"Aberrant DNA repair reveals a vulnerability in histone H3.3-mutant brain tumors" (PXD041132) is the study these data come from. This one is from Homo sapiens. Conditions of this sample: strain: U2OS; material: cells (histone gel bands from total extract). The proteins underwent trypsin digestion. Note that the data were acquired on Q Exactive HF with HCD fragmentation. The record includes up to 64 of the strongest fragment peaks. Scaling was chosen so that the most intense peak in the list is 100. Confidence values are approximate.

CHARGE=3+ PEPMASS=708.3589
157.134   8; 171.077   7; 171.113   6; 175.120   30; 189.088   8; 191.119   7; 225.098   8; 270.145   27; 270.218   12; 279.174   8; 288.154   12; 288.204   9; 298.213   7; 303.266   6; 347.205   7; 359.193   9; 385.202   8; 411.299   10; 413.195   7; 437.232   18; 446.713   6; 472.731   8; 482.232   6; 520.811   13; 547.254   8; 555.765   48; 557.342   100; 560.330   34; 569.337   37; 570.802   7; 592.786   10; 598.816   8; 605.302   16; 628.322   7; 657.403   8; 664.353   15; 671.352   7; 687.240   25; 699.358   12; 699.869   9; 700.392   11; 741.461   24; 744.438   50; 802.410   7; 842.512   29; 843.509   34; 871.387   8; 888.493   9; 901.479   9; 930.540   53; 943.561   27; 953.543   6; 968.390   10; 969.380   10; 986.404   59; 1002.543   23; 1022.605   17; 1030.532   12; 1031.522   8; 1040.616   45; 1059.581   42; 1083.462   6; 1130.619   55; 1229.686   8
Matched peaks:
175.120,y1 +R
347.205,y3 +TA
557.342,y5 +PL
279.174,y5++
741.461,y6 +K(prop)
842.512,y7 +T
943.561,y8 +T
1040.616,y9 +P
520.811,y9++
569.337,y10++ +P
437.232,b3 +WLH
871.387,b7
986.404,b8 +D
1083.462,b9 +P
1022.605,y9-H2O
560.330,y10-H2O++
968.390,b8-H2O
225.098,internal HS
Proposed peptides:
1. WLHSMTDDPPTTK(prop)PLTAR | 90%
PTMs: propionylation on K13 | Error: +1.5 ppm | Organism: Homo sapiens | Precursor neutral mass: 2122.055 Da | Residues whose order the peaks leave open: W1-H3, S4-D7, P14-L15, T16-A17